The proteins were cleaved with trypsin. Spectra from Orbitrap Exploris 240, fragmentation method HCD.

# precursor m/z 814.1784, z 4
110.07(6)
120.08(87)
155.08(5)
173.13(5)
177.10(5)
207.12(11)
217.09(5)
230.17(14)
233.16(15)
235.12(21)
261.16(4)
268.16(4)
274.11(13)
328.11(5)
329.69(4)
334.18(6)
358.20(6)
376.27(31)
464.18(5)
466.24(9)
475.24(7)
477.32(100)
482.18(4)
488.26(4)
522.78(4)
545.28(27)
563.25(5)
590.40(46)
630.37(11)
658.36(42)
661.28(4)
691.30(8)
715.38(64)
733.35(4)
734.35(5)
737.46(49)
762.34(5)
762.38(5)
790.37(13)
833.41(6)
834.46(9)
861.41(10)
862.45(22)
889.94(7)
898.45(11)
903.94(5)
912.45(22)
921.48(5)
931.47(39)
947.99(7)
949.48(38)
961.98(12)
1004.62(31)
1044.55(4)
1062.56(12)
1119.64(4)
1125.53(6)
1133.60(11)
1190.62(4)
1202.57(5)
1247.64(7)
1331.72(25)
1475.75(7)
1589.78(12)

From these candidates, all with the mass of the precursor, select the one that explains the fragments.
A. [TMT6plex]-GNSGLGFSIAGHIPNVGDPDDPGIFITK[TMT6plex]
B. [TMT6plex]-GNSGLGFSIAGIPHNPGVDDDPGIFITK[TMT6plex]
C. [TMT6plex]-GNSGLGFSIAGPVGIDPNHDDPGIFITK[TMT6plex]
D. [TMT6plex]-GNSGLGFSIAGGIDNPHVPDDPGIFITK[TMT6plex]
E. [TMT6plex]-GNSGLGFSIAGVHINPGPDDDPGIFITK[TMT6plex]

Option: D; peptide: [TMT6plex]-GNSGLGFSIAGGIDNPHVPDDPGIFITK[TMT6plex].

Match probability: 0.99
Assignments: y1 = 376.27, y2 = 477.32, y3 = 590.40, y4 = 737.46, y7 = 1004.62, y8 = 1119.64, y10 = 1331.72, b3 = 488.26, b4 = 545.28, b5 = 658.36, b6 = 715.38, b7 = 862.45, b8 = 949.48, b9 = 1062.56, b10 = 1133.60, b11 = 1190.62, b12 = 1247.64, b14 = 1475.75, b15 = 1589.78, b17^2 = 912.45, b18^2 = 961.98, b21^2 = 1125.53, b23^2 = 1202.57, b8-H2O = 931.47, b9-H2O = 1044.55, b17-NH3^2 = 903.94, a5 = 630.37, a7 = 834.46, a8 = 921.48, internal PG = 155.08, internal PH-CO = 207.12, internal IF-CO = 233.16, internal PH = 235.12, internal IF = 261.16, internal PGI = 268.16, internal PDD = 328.11, internal PHV = 334.18, internal DNPH = 464.18, internal PDDPG = 482.18, internal PHVPDD = 661.28, immonium H = 110.07, immonium F = 120.08, intact tag = 230.17